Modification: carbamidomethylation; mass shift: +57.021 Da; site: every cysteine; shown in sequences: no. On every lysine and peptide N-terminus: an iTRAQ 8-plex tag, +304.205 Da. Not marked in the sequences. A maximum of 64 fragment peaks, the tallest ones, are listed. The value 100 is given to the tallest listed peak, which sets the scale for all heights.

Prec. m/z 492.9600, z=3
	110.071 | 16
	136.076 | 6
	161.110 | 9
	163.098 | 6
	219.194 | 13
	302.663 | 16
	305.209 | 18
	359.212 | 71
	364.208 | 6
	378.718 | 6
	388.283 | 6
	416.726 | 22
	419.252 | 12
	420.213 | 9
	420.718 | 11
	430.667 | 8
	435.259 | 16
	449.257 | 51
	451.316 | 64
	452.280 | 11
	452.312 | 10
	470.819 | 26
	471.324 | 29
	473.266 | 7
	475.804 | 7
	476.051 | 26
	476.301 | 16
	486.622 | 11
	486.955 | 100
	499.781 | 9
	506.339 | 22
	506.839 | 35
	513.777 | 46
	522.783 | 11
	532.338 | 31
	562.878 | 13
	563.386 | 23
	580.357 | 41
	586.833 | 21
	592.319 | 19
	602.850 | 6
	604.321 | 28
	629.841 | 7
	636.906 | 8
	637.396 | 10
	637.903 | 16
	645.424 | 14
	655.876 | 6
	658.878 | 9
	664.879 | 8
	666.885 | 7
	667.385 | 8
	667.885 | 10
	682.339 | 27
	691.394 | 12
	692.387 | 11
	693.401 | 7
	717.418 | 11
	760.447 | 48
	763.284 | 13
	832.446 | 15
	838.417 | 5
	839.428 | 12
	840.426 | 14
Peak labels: 451.316 y1 +K; 580.357 y2 +E; 717.418 y3 +H; 359.212 y3 2+; 832.446 y4 +D; 416.726 y4 2+; 473.266 y5 2+ +L; 419.252 b1 +N; 532.338 b2 +L; 645.424 b3 +L; 760.447 b4 +D; 449.257 b5 2+ +H; 513.777 b6 2+ +E; 486.955 precursor-H2O 3+; 110.071 immonium H; 305.209 cleaved tag
Best candidate: NLLDHEK
Match confidence: 99%
Modified residues: only the fixed ones
Formula: C51[13C]14H109N17[15N]2O19
Share of listed intensity explained: 48%
From protein: UDP-glucose 6-dehydrogenase (PTTT1_LOCUS43523, A0A8J9SGH1)
Taxon: Phaeodactylum tricornutum
Precursor neutral mass: 1475.858 Da
Residues the ladder does not order: none

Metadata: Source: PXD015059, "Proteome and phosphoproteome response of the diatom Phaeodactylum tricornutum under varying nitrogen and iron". The sample analysed here came from Phaeodactylum tricornutum. The sample: material: cells. Proteins were subjected to digestion with trypsin. These spectra were measured on LTQ Orbitrap Velos.